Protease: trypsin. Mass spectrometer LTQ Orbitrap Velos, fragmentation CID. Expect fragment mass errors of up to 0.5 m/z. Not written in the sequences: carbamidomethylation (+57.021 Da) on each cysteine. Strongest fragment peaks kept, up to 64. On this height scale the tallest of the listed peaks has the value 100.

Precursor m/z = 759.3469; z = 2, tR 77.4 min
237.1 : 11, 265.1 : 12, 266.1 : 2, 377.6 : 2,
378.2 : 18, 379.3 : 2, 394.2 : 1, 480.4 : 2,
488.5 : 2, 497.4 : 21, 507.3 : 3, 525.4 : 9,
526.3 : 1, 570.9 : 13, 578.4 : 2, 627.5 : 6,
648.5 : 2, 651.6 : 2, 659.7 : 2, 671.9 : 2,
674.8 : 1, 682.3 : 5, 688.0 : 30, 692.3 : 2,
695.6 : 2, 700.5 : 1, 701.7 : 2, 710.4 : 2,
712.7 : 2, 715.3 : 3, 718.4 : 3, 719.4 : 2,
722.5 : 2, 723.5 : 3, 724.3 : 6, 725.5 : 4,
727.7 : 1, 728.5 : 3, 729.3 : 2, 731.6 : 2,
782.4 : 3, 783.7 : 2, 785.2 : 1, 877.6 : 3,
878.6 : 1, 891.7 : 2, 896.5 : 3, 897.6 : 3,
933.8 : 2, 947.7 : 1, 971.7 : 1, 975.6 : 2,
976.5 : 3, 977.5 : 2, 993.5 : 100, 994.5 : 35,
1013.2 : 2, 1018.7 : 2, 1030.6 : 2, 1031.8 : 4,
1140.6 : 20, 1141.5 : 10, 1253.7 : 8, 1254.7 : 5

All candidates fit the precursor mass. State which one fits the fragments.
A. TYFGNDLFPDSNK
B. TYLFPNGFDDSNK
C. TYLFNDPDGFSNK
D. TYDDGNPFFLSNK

Candidate B. Matched b and y ions: 4 for A, 13 for B, 9 for C and 4 for D.

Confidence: 0.99
Annotated peaks: 782.4 is y7, 896.5 is y8, 993.5 is y9, 1140.6 is y10, 570.9 is y10²⁺, 1253.7 is y11, 627.5 is y11²⁺, 265.1 is b2, 378.2 is b3, 525.4 is b4, 976.5 is y9-NH3, 507.3 is b4-H2O, 718.4 is b6-H2O, 237.1 is a2, 497.4 is a4 or y9²⁺, 379.3 is b3 isotope, 526.3 is b4 isotope, 977.5 is y9-NH3 isotope, 994.5 is y9 isotope, 1141.5 is y10 isotope, 1254.7 is y11 isotope